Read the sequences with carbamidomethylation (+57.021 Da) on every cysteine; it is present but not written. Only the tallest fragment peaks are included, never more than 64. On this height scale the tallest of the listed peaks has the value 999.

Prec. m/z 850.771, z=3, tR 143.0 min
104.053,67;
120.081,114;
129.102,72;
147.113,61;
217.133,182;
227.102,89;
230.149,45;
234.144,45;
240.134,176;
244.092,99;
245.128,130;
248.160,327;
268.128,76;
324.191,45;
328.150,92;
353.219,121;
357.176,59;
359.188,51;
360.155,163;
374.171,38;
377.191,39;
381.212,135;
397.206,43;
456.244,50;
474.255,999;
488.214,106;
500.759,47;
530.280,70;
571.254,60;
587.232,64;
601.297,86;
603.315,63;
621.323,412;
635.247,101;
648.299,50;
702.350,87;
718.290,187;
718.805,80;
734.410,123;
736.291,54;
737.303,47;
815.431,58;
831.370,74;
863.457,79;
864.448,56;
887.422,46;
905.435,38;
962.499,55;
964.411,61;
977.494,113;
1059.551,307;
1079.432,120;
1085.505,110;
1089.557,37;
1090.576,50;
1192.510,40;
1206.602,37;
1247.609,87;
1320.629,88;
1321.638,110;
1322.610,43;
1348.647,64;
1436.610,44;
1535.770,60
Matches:
1. TSSCLVIGSLALTGMPFLTGFYSK [near certain]
Matched intensity: 21%
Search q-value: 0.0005
Observed mass: 2549.291 Da
Termini: one end was not made by the enzyme
Ion assignments:
104.053,67 imm(M);
120.081,114 imm(F);
129.102,72 y1-H2O;
147.113,61 y1;
217.133,182 ?;
227.102,89 ?;
230.149,45 ?;
234.144,45 y2;
240.134,176 ?;
244.092,99 ?;
245.128,130 ?;
248.160,327 ?;
268.128,76 ?;
324.191,45 ?;
328.150,92 ?;
353.219,121 ?;
357.176,59 ?;
359.188,51 ?;
360.155,163 ?;
374.171,38 ?;
377.191,39 ?;
381.212,135 ?;
397.206,43 y3;
456.244,50 ?;
474.255,999 ?;
488.214,106 ?;
500.759,47 ?;
530.280,70 y9²⁺;
571.254,60 ?;
587.232,64 ?;
601.297,86 y5;
603.315,63 ?;
621.323,412 ?;
635.247,101 ?;
648.299,50 b6;
702.350,87 y6;
718.290,187 ?;
718.805,80 ?;
734.410,123 ?;
736.291,54 ?;
737.303,47 ?;
815.431,58 y7;
831.370,74 ?;
863.457,79 ?;
864.448,56 ?;
887.422,46 b9-H2O;
905.435,38 b9;
962.499,55 y8;
964.411,61 ?;
977.494,113 ?;
1059.551,307 y9;
1079.432,120 ?;
1085.505,110 ?;
1089.557,37 b11;
1090.576,50 ?;
1192.510,40 ?;
1206.602,37 ?;
1247.609,87 y11;
1320.629,88 ?;
1321.638,110 ?;
1322.610,43 ?;
1348.647,64 y12;
1436.610,44 ?;
1535.770,60 ?

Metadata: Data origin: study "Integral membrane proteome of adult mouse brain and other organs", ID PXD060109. The sample analysed here came from Mus musculus. The proteins were cleaved with trypsin.